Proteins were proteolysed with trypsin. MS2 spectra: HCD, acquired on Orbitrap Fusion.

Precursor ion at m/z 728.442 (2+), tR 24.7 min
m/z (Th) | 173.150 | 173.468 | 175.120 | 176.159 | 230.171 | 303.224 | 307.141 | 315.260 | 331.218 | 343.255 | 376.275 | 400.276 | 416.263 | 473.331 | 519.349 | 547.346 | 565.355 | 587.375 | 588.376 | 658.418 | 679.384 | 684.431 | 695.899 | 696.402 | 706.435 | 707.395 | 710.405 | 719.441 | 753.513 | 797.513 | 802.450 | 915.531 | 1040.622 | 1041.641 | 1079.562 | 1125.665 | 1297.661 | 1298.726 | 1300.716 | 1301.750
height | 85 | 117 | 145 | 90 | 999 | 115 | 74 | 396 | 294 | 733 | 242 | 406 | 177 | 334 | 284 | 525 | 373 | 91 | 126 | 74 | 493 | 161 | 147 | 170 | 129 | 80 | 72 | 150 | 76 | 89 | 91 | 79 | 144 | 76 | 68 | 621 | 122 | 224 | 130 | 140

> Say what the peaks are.
175.120 = y1; 230.171 = intact tag; 303.224 = a1; 331.218 = b1; 400.276 = a2; 416.263 = y4; 719.441 = prec-H2O^2+; 753.513 = b5; 802.450 = y8; 915.531 = y9; 1040.622 = b8; 1125.665 = y11

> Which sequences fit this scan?
[TMT6plex]-TPILVATDVAAR (very high, 99%)